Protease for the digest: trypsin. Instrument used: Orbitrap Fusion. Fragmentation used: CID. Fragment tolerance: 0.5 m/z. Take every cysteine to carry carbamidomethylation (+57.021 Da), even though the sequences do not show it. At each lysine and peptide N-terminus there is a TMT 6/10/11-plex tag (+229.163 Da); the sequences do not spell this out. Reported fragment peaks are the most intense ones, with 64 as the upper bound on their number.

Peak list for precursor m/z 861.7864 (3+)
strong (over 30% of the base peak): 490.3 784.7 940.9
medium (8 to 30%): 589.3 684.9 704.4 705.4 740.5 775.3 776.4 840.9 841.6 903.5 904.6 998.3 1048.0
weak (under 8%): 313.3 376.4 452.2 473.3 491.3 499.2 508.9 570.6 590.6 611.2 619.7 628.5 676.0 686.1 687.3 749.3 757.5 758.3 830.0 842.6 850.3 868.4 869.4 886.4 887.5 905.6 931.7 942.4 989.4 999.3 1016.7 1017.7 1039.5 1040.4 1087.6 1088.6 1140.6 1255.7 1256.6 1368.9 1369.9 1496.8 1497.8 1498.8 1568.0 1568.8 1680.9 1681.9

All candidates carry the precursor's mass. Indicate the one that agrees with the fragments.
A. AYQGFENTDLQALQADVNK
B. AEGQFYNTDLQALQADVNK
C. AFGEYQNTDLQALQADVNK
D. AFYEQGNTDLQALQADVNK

Answer: D, AFYEQGNTDLQALQADVNK. b and y ions that find a matching peak: 18 for A, 18 for B, 19 for C and 21 for D.

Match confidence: high, 99%
Marked peaks:
784.7 b12²⁺
940.9 b15²⁺
490.3 y2
704.4 y4
775.3 y5 or b12-H2O²⁺
1048.0 b17²⁺
903.5 y6
740.5 b4
998.3 b16²⁺
840.9 b13²⁺
589.3 y3
904.6 y6 13C
705.4 y4 13C
684.9 b10²⁺
491.3 y2 13C
376.4 y1
1016.7 y7
1496.8 b11
1368.9 b10
1497.8 b11 13C
1680.9 b13
1681.9 b13 13C
1087.6 y8
1369.9 b10 13C
473.3 y2-NH3
628.5 b9²⁺
830.0 y13²⁺
757.5 y5-H2O
868.4 b5
1039.5 b7
931.7 b15-H2O²⁺
508.9 y7²⁺
1255.7 b9
1017.7 y7 13C
1040.4 b7 13C
1088.6 y8 13C
676.0 b10-H2O²⁺
1568.0 b12
611.2 b3
1140.6 b8
869.4 b5 13C